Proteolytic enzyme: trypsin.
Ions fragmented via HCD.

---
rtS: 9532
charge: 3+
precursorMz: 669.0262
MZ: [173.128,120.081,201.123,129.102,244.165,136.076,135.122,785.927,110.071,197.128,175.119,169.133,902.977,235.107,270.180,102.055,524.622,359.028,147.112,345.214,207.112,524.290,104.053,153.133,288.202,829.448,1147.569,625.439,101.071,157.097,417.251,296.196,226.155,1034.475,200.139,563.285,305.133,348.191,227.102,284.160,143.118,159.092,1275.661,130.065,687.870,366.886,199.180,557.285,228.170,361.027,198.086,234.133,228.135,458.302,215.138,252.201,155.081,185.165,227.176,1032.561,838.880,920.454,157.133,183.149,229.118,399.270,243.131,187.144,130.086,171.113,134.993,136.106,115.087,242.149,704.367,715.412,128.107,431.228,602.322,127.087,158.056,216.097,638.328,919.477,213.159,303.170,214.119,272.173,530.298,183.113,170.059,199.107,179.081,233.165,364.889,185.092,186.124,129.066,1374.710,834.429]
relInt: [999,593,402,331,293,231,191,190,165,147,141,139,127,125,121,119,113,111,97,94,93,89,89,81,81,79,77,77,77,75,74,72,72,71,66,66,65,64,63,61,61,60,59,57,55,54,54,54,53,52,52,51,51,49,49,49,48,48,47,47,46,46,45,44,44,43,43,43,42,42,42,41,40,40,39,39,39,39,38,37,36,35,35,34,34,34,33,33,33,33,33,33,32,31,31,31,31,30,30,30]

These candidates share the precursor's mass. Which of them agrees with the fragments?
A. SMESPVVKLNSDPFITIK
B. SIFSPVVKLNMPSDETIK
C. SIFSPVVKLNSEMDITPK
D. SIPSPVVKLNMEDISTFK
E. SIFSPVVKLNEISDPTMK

Option C: SIFSPVVKLNSEMDITPK. Matched b and y ions stand at 1 for A, 13 for B, 17 for C, 3 for D and 13 for E.

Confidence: confident, 99%
Interpreted peaks: y1 = 147.112 | y2 = 244.165 | y3 = 345.214 | y4 = 458.302 | y6 = 704.367 | y8 = 920.454 | y9 = 1034.475 | y10 = 1147.569 | y11 = 1275.661 | y11++ = 638.328 | y12 = 1374.710 | y12++ = 687.870 | y14++ = 785.927 | y15++ = 829.448 | y16++ = 902.977 | y16+++ = 602.322 | b2 = 201.123 | b3 = 348.191 | y1-H2O = 129.102 | y1-NH3 = 130.086 | y2-H2O = 226.155 | b2-H2O = 183.113 | a2 = 173.128 | int. SP-CO = 157.097 | int. PV-CO = 169.133 | int. TP-CO = 171.113 | int. SP = 185.092 | int. IT-CO = 187.144 | int. PV = 197.128 | int. TP = 199.107 | int. LN-CO = 200.139 | int. FS-CO = 207.112 | int. IT = 215.138 | int. LN = 228.135 | int. VK = 228.170 | int. DI = 229.118 | int. FS = 235.107 | int. SPV = 284.160 | int. PVV = 296.196 | int. FSPV = 431.228 | imm(E) = 102.055 | imm(M) = 104.053 | imm(F) = 120.081